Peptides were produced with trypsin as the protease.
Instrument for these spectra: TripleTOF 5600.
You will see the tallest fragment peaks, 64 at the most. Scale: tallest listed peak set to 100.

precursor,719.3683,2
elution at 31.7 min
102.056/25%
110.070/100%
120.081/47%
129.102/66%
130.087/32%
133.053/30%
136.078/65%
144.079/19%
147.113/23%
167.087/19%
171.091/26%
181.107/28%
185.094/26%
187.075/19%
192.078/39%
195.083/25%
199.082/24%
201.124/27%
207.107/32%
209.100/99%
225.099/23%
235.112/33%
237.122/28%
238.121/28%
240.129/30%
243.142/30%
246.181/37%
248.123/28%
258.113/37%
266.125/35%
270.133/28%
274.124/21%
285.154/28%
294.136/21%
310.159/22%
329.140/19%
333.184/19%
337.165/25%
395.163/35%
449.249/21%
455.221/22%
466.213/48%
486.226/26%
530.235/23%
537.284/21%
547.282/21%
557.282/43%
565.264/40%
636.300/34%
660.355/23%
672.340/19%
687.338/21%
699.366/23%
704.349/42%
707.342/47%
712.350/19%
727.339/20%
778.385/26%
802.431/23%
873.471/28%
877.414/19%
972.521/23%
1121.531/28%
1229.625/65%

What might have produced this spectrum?
AHGAEVAAALDDAVK 0.99

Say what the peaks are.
{"Imm-E": 102.056, "Imm-H": 110.070, "y1-H2O": 129.102, "y1-NH3": 130.087, "y1": 147.113, "a2": 181.107, "b2": 209.100, "y2": 246.181, "b3": 266.125, "b4": 337.165, "b5": 466.213, "y5-NH3": 530.235, "y5": 547.282, "b6": 565.264, "b7": 636.300, "y6": 660.355, "b8": 707.342, "b9": 778.385, "y8": 802.431, "y9": 873.471, "y10": 972.521, "b12": 1121.531, "y13": 1229.625}

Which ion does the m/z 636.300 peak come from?
The signal at m/z 636.300 corresponds to b7, namely the first 7 residues (AHGAEVA), charge 1+.

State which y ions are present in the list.
y1, y2, y5, y6, y8, y9, y10 and y13.

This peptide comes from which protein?
Hemoglobin subunit zeta (A0A5F9C4S2), residues 58 to 72; number of other genes with the same peptide: 1.